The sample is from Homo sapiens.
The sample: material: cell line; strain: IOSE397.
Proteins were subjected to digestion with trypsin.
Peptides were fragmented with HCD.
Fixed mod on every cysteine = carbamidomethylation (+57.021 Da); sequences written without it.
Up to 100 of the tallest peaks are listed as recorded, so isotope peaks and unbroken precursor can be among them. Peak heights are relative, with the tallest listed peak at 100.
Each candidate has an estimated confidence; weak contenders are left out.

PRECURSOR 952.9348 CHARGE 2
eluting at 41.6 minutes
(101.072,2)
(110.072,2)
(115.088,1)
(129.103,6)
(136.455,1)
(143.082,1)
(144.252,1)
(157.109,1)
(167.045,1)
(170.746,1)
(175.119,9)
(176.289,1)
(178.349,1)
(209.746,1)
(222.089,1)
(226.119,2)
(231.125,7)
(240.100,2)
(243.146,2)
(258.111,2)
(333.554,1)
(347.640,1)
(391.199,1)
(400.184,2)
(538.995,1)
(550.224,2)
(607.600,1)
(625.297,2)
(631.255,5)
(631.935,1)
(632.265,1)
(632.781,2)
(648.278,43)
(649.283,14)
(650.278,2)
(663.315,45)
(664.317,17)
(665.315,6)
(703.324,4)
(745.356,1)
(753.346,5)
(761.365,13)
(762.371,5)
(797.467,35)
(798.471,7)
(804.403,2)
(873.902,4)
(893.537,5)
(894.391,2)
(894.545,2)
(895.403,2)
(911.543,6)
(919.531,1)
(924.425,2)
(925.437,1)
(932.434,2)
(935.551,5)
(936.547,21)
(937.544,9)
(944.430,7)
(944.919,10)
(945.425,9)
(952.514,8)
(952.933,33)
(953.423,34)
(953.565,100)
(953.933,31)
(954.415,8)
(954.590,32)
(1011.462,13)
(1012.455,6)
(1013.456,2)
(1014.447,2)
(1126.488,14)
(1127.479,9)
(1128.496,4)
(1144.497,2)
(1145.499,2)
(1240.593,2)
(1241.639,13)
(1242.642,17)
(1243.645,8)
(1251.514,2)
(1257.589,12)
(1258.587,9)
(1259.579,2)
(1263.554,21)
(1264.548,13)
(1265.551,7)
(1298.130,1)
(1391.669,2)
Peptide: AAQENKHDSYIPCSER
How sure: almost certain, 99%
Modified residues: only the fixed ones
Formula: C78H121N25O29S
Monoisotopic mass: 1903.8483 Da
Mass error: +3.6 ppm
From protein: ARF GTPase-activating protein GIT2 (GIT2, Q14161)
Residues: 660-675
Organism: Homo sapiens
Neutral mass: 1903.855 Da
Order taken from the database: Q3-E4, N5-K6, P12-C13, S14-E15
Peak identities:
  101.072 imm Q
  110.072 imm H
  115.088 a2+
  143.082 b2+
  157.109 y1-H2O+
  175.119 y1+
  243.146 a3+
  391.199 y3+
  400.184 b4+
  625.297 b6-NH3+
  631.255 y5-NH3+
  648.278 y5+
  649.283 y5+ isotope
  753.346 y12++
  761.365 y6+
  762.371 y6+ isotope
  924.425 y7+
  925.437 y7+ isotope
  944.430 precursor-NH3++
  952.933 precursor++
  1011.462 y8+
  1126.488 y9+
  1144.497 b10+
  1145.499 b10+ isotope
  1257.589 b11+
  1258.587 b11+ isotope
  1259.579 b11+ 2nd isotope
  1263.554 y10+
  1264.548 y10+ isotope
  1265.551 y10+ 2nd isotope